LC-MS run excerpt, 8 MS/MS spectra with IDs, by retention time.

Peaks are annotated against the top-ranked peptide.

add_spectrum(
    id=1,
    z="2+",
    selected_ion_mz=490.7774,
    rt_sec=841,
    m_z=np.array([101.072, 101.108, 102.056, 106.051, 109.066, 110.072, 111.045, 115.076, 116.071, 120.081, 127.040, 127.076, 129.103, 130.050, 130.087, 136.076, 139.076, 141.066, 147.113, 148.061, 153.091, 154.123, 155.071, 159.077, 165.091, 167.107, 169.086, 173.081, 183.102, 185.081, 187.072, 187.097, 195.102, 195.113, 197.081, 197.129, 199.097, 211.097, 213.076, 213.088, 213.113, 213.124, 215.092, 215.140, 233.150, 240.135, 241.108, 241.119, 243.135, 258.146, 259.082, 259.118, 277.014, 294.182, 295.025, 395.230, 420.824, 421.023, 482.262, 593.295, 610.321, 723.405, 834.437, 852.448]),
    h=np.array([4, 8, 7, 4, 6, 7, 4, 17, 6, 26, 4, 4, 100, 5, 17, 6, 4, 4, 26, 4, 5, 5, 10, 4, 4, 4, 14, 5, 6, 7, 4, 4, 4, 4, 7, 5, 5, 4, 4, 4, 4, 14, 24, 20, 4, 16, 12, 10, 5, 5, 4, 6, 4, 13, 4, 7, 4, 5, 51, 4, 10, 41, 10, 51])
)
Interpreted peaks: y1 at 147.113 | y2 at 294.182 | y3 at 395.230 | y4 at 482.262 | y5 at 610.321 | y6 at 723.405 | y7 at 852.448 | b2 at 258.146 | b7 at 834.437 | y1-18 at 129.103 | y1-17 at 130.087 | y5-17 at 593.295 | b2-18 at 240.135 | b2-17 at 241.119 | a1 at 101.108 | internal EL-28 at 215.140 | internal EL at 243.135 | immonium Q at 101.072 | immonium E at 102.056 | immonium F at 120.081
Best match: KELQSTFK
Estimated confidence: confident
Mods: none

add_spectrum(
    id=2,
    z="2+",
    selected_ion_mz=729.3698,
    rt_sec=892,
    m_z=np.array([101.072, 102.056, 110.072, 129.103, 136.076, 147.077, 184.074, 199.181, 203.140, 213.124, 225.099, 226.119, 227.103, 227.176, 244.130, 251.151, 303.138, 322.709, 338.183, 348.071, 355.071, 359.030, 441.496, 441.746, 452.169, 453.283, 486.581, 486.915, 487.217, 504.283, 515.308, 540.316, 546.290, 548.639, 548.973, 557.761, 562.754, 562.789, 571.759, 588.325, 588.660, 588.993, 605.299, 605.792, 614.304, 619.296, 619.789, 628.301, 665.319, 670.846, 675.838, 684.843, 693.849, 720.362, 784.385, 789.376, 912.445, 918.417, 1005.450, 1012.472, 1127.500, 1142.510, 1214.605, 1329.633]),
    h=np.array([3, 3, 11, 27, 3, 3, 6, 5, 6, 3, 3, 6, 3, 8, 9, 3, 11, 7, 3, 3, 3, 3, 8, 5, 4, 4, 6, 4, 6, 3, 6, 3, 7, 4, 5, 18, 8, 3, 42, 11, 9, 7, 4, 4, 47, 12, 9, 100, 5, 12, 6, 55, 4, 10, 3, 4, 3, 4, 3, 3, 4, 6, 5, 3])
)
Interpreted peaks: y2 at 203.140 | y4 at 453.283 | y5 at 540.316 | y7 at 784.385 | y8 at 912.445 | y11 at 1214.605 | y12 at 1329.633 | y12^2 at 665.319 | b2 at 244.130 | b5 at 546.290 | b7 at 789.376 | b8 at 918.417 | b9 at 1005.450 | b10 at 1142.510 | b10^2 at 571.759 | b11^2 at 628.301 | b12^2 at 684.843 | b2-18 at 226.119 | b2-17 at 227.103 | b10-18^2 at 562.754 | b11-18^2 at 619.296 | b11-17^2 at 619.789 | b12-18^2 at 675.838 | precursor-18^2 at 720.362 | internal LL-28 at 199.181 | internal SH at 225.099 | internal LL at 227.176 | internal HL at 251.151 | internal SHL at 338.183 | immonium Q at 101.072 | immonium E at 102.056 | immonium H at 110.072
Best match: KDSSKQDESHLLA
Estimated confidence: confident
Mods: none

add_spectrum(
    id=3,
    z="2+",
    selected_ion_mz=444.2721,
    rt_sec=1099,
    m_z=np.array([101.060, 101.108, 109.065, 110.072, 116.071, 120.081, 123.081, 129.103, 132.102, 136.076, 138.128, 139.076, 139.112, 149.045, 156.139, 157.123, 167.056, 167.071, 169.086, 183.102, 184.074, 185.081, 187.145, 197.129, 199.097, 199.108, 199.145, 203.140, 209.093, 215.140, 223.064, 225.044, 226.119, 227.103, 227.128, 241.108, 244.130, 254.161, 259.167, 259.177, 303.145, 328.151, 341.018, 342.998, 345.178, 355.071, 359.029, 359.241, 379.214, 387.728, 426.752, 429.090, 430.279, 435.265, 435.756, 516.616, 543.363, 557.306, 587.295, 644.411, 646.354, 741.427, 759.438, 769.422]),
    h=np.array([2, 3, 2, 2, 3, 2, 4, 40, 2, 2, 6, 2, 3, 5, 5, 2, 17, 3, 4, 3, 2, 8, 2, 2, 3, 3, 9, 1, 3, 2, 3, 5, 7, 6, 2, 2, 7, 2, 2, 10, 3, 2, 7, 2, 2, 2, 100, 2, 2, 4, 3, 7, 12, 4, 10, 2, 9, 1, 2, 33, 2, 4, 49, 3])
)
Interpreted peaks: y1 at 132.102 | y2 at 203.140 | y3 at 359.241 | y4 at 430.279 | y5 at 543.363 | y6 at 644.411 | y7 at 759.438 | b2 at 244.130 | b3 at 345.178 | y7-18 at 741.427 | b2-18 at 226.119 | b2-17 at 227.103 | b3-17 at 328.151 | a1 at 101.108 | precursor-18^2 at 435.265 | precursor-17^2 at 435.756
Best match: KDTIARAL
Estimated confidence: confident
Mods: none

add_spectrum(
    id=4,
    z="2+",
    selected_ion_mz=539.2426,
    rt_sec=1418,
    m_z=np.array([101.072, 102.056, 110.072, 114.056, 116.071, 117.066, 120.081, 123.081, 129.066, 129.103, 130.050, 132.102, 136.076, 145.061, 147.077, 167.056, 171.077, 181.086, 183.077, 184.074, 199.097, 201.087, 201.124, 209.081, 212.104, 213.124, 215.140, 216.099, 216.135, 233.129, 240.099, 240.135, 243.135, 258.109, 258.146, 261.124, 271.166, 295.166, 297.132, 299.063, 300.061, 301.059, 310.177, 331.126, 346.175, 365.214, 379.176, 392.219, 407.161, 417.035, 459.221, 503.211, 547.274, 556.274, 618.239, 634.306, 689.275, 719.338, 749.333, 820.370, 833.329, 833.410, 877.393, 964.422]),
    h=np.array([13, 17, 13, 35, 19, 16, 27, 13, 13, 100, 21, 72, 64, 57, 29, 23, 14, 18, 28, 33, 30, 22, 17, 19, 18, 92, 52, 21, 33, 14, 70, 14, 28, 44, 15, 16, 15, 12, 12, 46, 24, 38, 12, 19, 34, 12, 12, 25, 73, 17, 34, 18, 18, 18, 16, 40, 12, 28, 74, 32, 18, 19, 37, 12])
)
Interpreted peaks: y1 at 132.102 | y5 at 547.274 | y6 at 634.306 | y7 at 749.333 | y8 at 820.370 | y9 at 877.393 | y10 at 964.422 | b1 at 114.056 | b2 at 201.087 | b3 at 258.109 | b2-18 at 183.077 | b3-18 at 240.099 | internal SGA at 216.099 | internal SGAD at 331.126
Best match: [Acetyl]-ASGADSKGDDL
Estimated confidence: confident
Mods: acetylation on the N-terminus

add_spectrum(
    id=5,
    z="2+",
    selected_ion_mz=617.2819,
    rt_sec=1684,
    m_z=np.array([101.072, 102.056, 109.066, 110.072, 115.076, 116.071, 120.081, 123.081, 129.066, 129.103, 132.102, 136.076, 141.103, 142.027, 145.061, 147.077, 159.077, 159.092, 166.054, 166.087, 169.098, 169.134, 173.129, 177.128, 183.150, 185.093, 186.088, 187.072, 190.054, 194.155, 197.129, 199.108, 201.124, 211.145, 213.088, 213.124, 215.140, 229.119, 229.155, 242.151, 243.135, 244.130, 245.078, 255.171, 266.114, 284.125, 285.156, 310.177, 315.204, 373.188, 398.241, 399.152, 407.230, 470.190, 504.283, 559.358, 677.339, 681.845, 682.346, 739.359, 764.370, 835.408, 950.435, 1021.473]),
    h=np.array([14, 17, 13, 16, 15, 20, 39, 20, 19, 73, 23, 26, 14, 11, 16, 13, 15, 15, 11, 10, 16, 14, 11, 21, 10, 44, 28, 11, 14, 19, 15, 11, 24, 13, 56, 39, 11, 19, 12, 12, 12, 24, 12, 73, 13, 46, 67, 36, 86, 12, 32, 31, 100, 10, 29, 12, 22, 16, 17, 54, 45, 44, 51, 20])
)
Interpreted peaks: y6 at 677.339 | y7 at 764.370 | y8 at 835.408 | y9 at 950.435 | y10 at 1021.473 | b2 at 213.088 | b3 at 284.125 | b4 at 399.152 | b5 at 470.190 | y2-18 at 159.077 | b3-18 at 266.114 | a2 at 185.093 | immonium W at 159.092
Best match: DPADASGTRWAS
Estimated confidence: probable
Mods: none

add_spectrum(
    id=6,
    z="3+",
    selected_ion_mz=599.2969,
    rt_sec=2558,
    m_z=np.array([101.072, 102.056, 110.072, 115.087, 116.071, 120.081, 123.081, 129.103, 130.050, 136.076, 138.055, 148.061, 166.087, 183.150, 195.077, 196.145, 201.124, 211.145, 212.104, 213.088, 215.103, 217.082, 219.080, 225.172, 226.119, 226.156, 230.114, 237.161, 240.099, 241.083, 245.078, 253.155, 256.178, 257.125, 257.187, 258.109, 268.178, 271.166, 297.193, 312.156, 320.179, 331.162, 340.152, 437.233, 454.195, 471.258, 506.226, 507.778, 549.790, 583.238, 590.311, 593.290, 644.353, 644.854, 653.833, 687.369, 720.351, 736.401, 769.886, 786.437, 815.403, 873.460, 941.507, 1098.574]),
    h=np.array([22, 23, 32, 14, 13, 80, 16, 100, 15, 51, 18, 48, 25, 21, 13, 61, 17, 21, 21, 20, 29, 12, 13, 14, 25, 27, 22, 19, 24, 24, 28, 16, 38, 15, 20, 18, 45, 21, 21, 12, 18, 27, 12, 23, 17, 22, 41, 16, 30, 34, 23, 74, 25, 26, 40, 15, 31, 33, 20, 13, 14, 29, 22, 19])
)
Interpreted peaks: y6 at 736.401 | y7 at 873.460 | y7^2 at 437.233 | y9 at 1098.574 | y9^2 at 549.790 | y12^2 at 720.351 | y13^2 at 769.886 | b2 at 258.109 | y11-18^2 at 653.833 | b2-18 at 240.099 | b2-17 at 241.083 | b3-17 at 340.152 | b4-18 at 454.195 | b5-18 at 583.238 | a1 at 101.072 | a2 at 230.114 | precursor-18^3 at 593.290 | internal PPQHAL at 644.353 | immonium E at 102.056 | immonium H at 110.072 | immonium Y at 136.076
Best match: QEVDEPPQHALRVDY
Estimated confidence: probable
Mods: none
Likely also present: KFDDPKFEVIDKPQS, charge 3, m/z 598.31; its peaks: y3 at 331.162 | b4 at 506.226 | y6 at 687.369 | y7 at 786.437

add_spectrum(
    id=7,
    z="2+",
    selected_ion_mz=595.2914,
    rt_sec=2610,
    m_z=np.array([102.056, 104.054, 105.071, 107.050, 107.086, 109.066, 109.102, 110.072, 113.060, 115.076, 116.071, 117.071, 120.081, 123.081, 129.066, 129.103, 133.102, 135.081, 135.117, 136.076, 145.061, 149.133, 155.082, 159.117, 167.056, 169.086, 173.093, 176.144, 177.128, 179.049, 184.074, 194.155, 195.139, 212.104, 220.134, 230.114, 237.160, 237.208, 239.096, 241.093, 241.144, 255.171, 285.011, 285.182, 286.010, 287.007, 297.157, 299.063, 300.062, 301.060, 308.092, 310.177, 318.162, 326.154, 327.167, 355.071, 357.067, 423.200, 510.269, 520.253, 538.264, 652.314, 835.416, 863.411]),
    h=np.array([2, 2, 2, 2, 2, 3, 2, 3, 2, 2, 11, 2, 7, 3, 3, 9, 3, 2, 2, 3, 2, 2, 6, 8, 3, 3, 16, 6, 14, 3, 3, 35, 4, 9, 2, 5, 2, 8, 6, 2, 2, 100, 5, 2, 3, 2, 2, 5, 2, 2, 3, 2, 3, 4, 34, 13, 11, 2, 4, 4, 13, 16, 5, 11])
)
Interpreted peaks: y1 at 116.071 | y2 at 173.093 | y3 at 230.114 | y4 at 327.167 | y7 at 652.314 | b7 at 538.264 | b10 at 863.411 | y2-18 at 155.082 | y3-18 at 212.104 | b7-18 at 520.253 | a7 at 510.269 | a10 at 835.416 | internal PAGA at 297.157 | internal PPM at 326.154 | immonium M at 104.054
Best match: PSGPAGAPPMPGGP
Estimated confidence: probable
Mods: none

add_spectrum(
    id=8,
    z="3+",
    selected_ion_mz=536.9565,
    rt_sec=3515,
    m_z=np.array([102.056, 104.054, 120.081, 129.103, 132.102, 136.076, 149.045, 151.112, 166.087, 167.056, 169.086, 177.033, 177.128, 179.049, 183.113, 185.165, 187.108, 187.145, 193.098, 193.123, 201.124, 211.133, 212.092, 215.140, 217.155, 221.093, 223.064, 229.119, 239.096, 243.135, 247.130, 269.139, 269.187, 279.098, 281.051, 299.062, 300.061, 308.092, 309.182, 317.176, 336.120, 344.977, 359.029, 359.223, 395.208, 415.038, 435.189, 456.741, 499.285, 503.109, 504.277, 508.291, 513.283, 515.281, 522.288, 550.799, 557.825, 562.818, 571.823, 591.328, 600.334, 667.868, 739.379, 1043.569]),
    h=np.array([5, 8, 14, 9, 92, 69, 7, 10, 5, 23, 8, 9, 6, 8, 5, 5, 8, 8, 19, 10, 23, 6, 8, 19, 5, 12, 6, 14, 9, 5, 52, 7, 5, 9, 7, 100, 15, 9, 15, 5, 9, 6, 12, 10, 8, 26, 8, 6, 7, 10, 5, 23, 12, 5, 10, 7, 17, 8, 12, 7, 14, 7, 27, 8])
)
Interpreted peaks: y1 at 132.102 | y2 at 247.130 | b2 at 243.135 | b9 at 1043.569 | b9^2 at 522.288 | b10^2 at 571.823 | b11^2 at 600.334 | b13^2 at 739.379 | y2-18 at 229.119 | b8-18^2 at 456.741 | b9-18^2 at 513.283 | b10-18^2 at 562.818 | b11-18^2 at 591.328 | a1 at 102.056 | a2 at 215.140 | internal GYD at 336.120 | internal VGYD at 435.189 | immonium M at 104.054 | immonium Y at 136.076
Best match: ELRKGMNTLVGYDL
Estimated confidence: probable
Mods: none

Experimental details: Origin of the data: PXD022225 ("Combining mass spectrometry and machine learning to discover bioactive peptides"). The origin of the sample is Mus musculus. Sample conditions: material: brain; strain: C57BL/KS; genotype: Lepr db/+; health: lean control; time: age 15 weeks. Digestion enzyme: none used. Fragmentation mode: HCD.